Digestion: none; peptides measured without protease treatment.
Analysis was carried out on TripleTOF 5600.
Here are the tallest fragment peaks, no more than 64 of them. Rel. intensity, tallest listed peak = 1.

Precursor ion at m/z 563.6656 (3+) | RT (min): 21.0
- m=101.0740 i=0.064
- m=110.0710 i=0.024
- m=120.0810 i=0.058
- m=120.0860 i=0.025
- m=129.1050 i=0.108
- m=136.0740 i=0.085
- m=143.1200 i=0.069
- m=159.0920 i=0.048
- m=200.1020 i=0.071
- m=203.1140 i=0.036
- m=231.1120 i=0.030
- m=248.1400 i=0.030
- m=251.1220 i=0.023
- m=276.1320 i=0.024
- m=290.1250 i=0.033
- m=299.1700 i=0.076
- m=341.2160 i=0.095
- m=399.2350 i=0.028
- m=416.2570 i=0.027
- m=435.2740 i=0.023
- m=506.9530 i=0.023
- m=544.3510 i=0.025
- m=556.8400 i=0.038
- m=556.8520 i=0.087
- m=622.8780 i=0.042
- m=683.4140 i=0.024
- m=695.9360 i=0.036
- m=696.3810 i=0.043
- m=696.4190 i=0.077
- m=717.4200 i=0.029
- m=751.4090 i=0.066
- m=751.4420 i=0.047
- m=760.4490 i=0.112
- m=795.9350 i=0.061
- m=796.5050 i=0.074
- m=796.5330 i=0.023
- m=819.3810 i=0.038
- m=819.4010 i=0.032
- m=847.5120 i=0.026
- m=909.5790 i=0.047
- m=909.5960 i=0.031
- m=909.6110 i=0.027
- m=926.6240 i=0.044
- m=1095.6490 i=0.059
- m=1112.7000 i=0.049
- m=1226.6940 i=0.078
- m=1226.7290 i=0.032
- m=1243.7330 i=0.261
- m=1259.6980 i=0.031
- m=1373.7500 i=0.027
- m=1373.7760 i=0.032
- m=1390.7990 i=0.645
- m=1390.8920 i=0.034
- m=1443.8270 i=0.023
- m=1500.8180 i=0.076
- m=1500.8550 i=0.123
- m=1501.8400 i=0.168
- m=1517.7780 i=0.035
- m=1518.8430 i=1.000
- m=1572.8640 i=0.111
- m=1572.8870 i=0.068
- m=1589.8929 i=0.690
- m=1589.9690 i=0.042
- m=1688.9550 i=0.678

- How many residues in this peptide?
  13 amino acid residues.

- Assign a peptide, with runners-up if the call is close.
  VAQFMWIIRKRIQ - 99%

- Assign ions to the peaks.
  120.0810 imm. F, 159.0920 imm. W, 200.1020 int(AQ), 276.1320 int(QF), 299.1700 b3, 399.2350 y3-NH3, 416.2570 y3, 544.3510 y4, 556.8520 y8++, 796.5050 y6-NH3, 909.5960 y7-NH3, 926.6240 y7, 1112.7000 y8, 1226.6940 y9-NH3, 1243.7330 y9, 1373.7760 y10-NH3, 1390.7990 y10, 1501.8400 y11-NH3, 1518.8430 y11, 1572.8640 y12-NH3, 1589.8929 y12, 1688.9550 prec

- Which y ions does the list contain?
  y3, y4, y7, y8, y9, y10, y11 and y12.

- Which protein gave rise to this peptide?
  Gamma-aminobutyric acid receptor-associated protein-like 2 (GABARAPL2, P60520), residues 57 to 69.

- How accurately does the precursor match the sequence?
  Theoretical m/z = 563.6642, thus error = +2.4 ppm.

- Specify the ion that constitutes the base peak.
  You are looking at y11 at m/z 1518.8430, which corresponds to the last 11 residues (QFMWIIRKRIQ), charge 1+.